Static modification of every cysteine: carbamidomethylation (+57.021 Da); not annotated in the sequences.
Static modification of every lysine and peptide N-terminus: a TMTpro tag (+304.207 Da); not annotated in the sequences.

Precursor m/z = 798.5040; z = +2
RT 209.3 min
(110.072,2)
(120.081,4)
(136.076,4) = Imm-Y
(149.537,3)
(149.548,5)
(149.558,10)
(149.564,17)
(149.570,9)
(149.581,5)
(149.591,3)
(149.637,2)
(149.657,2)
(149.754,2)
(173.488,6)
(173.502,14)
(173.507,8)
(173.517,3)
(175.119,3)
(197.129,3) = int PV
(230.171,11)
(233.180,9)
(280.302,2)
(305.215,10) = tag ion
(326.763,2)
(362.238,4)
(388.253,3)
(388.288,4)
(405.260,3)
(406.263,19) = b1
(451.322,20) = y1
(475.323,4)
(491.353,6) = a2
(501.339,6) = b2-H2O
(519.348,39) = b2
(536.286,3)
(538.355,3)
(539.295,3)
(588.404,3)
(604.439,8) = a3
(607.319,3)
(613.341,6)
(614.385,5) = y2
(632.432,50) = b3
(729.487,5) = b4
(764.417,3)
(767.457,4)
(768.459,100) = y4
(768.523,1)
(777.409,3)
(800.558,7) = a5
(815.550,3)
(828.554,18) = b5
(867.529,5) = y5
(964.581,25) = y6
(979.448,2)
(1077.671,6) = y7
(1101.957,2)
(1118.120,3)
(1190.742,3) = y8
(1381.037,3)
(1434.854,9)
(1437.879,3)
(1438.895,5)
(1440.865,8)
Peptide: TLLPVPGYK 0.99
PTMs: only the fixed ones; Molecular formula: C64[13C]14H128N12[15N]4O18; Theoretical neutral mass: 1594.9944 Da; Precursor error: -0.6 ppm; Share of listed intensity explained: 62%; Cleavages seen: 7 of 8; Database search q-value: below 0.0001

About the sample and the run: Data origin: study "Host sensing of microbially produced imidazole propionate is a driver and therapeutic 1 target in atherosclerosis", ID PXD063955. Sample species: Mus musculus. The peptides result from digestion with trypsin. Precursors were fragmented using HCD; instrument: Orbitrap Fusion.